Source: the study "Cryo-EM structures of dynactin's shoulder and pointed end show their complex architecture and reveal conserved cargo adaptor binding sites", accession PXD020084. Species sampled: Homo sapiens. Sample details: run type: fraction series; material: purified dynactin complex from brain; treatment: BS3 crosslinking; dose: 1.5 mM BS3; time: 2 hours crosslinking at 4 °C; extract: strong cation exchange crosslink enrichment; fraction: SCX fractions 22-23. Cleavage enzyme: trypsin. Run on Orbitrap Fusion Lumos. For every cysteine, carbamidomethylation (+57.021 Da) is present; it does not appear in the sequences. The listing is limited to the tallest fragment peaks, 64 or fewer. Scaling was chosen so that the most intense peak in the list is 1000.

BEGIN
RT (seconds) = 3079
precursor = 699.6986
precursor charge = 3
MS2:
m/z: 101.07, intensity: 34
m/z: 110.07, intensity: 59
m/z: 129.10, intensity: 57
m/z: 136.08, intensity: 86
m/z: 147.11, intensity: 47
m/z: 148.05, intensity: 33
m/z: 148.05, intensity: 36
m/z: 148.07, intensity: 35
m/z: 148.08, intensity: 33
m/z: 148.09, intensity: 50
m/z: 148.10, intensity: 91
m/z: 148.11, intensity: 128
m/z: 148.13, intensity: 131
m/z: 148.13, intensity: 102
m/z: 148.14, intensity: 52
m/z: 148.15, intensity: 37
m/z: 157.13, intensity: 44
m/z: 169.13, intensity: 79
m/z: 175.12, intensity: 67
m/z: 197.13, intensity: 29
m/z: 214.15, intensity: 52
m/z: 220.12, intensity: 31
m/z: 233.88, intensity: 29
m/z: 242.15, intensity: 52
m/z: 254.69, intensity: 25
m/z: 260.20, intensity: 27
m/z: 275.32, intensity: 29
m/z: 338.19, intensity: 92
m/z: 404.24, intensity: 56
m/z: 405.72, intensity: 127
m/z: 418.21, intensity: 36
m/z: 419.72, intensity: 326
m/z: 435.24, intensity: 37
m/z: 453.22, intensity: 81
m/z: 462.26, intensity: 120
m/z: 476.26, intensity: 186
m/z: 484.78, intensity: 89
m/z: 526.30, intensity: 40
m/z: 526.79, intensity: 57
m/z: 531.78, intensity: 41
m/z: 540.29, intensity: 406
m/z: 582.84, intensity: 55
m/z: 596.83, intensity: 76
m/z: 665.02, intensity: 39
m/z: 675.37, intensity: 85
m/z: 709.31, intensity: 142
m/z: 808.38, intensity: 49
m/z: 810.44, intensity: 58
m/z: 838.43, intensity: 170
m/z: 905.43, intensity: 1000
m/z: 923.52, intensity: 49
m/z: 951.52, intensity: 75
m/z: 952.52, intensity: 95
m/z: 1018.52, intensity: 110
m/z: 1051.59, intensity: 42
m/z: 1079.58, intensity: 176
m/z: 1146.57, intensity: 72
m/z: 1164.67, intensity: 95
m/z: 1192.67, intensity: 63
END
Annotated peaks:
y1	175.12
y3	435.24
y5	709.31
y6	808.38
y7	905.43
y7 2+	453.22
y8	1018.52
y9	1146.57
b6	675.37
b7	838.43
b7 2+	419.72
b8	951.52
b8 2+	476.26
b9	1079.58
b9 2+	540.29
b10	1192.67
b10 2+	596.83
y3-NH3	418.21
b9-NH3 2+	531.78
a7	810.44
a8	923.52
a9	1051.59
a10	1164.67
PV-CO internal	169.13
PV internal	197.13
LQ-CO internal	214.15
LQ internal	242.15
imm. Q	101.07
imm. H	110.07
imm. Y	136.08
Best hit: HRLGPNYLQIPVNCPYR (99%)
Elemental formula: C94H145N29O24S; Theoretical neutral mass: 2096.0738 Da; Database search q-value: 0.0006